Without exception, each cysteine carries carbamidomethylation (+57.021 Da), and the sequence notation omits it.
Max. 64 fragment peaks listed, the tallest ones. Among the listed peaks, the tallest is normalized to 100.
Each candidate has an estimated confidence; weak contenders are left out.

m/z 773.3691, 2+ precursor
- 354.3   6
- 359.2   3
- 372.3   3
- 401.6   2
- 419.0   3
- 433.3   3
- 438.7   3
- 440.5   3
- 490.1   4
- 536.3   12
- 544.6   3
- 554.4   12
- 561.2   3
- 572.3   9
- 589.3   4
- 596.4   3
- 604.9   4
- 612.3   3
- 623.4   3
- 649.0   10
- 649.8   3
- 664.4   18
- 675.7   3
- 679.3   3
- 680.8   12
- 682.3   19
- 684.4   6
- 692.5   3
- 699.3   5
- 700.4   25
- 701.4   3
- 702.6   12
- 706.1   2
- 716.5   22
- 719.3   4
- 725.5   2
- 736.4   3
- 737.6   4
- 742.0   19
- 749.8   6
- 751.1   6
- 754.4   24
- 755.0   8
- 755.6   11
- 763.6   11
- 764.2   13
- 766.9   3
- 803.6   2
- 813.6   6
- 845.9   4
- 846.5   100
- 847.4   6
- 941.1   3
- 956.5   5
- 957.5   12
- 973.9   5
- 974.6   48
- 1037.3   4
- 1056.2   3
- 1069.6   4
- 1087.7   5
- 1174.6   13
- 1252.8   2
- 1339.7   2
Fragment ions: {"y(5)": 692.5, "y(7) +PG": 846.5, "y(8) +Q": 974.6, "y(9) +I": 1087.7, "y(10) +S": 1174.6, "y(11)(2+) +A": 623.4, "y(13)(2+) +GT": 702.6, "b(5)": 372.3, "b(7) +SI": 572.3, "b(8) +Q": 700.4, "y(8)-H2O": 956.5, "y(8)-NH3": 957.5, "y(9)-H2O": 1069.6, "b(5)-H2O": 354.3, "b(7)-H2O": 554.4, "b(8)-H2O": 682.3, "precursor-H2O(2+)": 764.2, "b(8) 13C": 701.4, "y(7) 13C": 847.4}
First choice: AAGTASIQPGSDWER, almost certain
Mods: none
Molecular formula: C65H100N20O24
Monoisotopic mass: 1544.7219 Da
Explained intensity: 53%
Bond coverage: 7 of 14
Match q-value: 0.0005
Neutral mass: 1544.724 Da
Order not shown by the fragments: G3-T4, P9-G10, S11-R15

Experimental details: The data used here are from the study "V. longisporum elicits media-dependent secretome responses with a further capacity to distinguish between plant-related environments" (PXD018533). The sample under study is from Verticillium longisporum. Conditions of this sample: strain: Vl43; material: culture supernatant (exoproteome); medium: simulated xylem medium; time: 4 days in test medium after 4 days pre-culture. Enzymatic digestion was performed using trypsin. MS/MS on LTQ Orbitrap Velos, fragmentation by CID. Fragments were measured at unit resolution, so match them within 0.5 m/z.